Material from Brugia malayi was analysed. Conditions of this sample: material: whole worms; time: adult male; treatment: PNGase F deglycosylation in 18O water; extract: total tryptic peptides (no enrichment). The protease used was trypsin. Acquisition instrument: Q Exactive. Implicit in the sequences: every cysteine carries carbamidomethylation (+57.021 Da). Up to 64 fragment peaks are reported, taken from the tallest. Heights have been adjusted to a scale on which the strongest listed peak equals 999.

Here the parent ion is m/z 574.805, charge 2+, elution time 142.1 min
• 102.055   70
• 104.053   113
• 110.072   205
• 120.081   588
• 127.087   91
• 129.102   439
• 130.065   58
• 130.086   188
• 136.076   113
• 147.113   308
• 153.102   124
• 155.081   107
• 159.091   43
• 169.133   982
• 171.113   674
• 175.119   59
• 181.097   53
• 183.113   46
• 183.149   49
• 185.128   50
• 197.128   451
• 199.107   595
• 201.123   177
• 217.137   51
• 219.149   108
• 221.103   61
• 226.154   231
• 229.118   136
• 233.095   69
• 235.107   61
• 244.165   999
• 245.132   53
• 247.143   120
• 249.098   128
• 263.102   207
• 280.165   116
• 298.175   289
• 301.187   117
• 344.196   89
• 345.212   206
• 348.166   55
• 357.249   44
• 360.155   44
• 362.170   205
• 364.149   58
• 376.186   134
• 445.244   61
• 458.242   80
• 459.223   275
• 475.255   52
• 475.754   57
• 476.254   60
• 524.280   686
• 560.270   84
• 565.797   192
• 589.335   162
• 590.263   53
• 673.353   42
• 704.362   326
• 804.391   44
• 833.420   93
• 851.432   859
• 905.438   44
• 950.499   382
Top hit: TPVFDIMTPK (confidence 0.99)
PTMs: none | Elemental formula: C53H85N11O15S | Explained intensity: 88% | Bond coverage: 9 of 9 | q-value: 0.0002 | Protein: Uncharacterized protein (Bma-dig-1, A0A4E9F4E4) | Measured neutral mass: 1147.595 Da
Fragment assignments:
m/z 104.053: M immonium
m/z 120.081: F immonium
m/z 129.102: y1-H2O
m/z 130.086: y1-NH3
m/z 147.113: y1
m/z 169.133: PV-CO internal
m/z 171.113: a2
m/z 181.097: b2-H2O
m/z 197.128: PV internal
m/z 199.107: b2
m/z 201.123: DI-CO internal
m/z 217.137: IM-CO internal
m/z 219.149: VF-CO internal
m/z 226.154: y2-H2O
m/z 229.118: DI internal
m/z 233.095: MT internal
m/z 235.107: FD-CO internal
m/z 244.165: y2
m/z 245.132: IM internal
m/z 247.143: VF internal
m/z 263.102: FD internal
m/z 280.165: b3-H2O
m/z 298.175: b3
m/z 344.196: PVF internal
m/z 345.212: y3
m/z 360.155: DIM internal
m/z 362.170: VFD internal
m/z 376.186: FDI internal
m/z 445.244: b4
m/z 458.242: y4-H2O
m/z 459.223: y4-NH3
m/z 475.255: VFDI internal
m/z 475.754: y8 2+
m/z 476.254: y4
m/z 524.280: y9 2+
m/z 560.270: b5
m/z 565.797: p-H2O 2+
m/z 589.335: y5
m/z 673.353: b6
m/z 704.362: y6
m/z 804.391: b7
m/z 833.420: y7-H2O
m/z 851.432: y7
m/z 905.438: b8
m/z 950.499: y8